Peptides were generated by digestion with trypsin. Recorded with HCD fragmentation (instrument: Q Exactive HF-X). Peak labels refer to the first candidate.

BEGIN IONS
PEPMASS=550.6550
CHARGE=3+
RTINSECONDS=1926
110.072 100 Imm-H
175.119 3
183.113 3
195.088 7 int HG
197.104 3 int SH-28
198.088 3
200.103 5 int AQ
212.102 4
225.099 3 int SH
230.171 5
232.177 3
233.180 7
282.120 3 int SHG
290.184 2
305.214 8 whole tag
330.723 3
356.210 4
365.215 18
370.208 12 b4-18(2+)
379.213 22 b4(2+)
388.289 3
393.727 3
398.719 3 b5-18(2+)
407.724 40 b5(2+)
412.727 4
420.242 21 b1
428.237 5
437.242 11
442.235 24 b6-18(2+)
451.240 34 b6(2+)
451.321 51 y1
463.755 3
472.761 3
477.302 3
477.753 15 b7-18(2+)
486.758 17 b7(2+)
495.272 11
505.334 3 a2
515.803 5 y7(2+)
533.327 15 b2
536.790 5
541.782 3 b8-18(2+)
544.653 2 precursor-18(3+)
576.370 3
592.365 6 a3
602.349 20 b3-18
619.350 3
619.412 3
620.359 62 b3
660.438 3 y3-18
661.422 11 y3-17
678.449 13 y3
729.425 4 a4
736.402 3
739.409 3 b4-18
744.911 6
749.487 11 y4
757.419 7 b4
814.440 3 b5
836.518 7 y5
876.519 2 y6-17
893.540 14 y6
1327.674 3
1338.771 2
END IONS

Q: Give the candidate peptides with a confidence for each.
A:
1. [TMTpro]-DLSHGSAQVK[TMTpro]: 99%

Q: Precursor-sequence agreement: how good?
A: Computed m/z 550.6537, giving +2.3 ppm error.